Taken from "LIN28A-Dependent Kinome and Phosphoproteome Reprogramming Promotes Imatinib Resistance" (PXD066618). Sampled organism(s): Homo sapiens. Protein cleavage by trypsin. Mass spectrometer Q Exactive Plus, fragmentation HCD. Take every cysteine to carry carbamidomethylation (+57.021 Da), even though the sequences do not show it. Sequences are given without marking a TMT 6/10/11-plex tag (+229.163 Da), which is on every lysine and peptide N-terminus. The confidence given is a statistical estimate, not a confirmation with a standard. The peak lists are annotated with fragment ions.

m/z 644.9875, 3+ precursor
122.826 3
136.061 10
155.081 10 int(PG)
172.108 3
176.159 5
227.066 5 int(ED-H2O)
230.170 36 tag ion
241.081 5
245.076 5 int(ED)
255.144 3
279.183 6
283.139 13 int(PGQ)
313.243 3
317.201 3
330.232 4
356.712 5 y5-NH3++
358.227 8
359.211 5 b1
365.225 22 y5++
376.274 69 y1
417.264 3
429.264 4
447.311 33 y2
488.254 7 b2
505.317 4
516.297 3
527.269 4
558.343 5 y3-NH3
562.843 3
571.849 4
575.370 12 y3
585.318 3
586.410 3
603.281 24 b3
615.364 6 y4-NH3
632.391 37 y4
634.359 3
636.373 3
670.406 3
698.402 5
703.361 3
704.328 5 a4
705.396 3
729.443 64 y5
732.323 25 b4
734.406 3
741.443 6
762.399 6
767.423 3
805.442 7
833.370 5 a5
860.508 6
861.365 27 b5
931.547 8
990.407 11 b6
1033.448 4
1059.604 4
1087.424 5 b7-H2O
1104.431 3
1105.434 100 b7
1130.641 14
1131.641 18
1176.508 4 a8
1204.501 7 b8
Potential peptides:
#1 EEDEEEDVPGQAK, probability 99%
Calculated monoisotopic mass: 1931.9366 Da | Mass error: +2.1 ppm | Share of listed intensity explained: 75% | Bond coverage: 12 of 12 | Protein: Calreticulin (CALR, P27797) | Position in protein: 402-414 | Organism: Homo sapiens | Neutral mass: 1931.941 Da | Order taken from the database: none